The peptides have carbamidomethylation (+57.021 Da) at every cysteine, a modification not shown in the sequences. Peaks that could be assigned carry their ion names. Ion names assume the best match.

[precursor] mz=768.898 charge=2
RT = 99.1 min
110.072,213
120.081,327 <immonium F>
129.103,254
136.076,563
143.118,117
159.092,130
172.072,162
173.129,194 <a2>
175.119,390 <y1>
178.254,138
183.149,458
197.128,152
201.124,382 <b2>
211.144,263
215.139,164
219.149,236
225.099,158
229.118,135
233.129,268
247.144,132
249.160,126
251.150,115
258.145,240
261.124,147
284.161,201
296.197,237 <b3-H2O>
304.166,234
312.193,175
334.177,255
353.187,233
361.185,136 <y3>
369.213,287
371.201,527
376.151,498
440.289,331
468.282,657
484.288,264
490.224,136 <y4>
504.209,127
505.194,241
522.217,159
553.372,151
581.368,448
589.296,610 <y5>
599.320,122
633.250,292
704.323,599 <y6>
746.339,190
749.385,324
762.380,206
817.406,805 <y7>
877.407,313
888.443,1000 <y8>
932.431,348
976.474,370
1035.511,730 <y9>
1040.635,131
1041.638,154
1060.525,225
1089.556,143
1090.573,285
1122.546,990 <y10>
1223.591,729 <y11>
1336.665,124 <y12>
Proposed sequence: LSLTSFAIDVEADR [confident]
Theoretical neutral mass: 1535.7831 Da
Share of listed intensity explained: 38%
Backbone bonds with an ion: 11 of 13
Order not fixed by the main ion series: L1-S2, A12-D13

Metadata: The biological source of the sample is Moorella thermoacetica ATCC 39073. The sample: strain: ATCC 39073. Enzymatic digestion was performed using trypsin. Instrument: Orbitrap Fusion Lumos (fragmentation by HCD).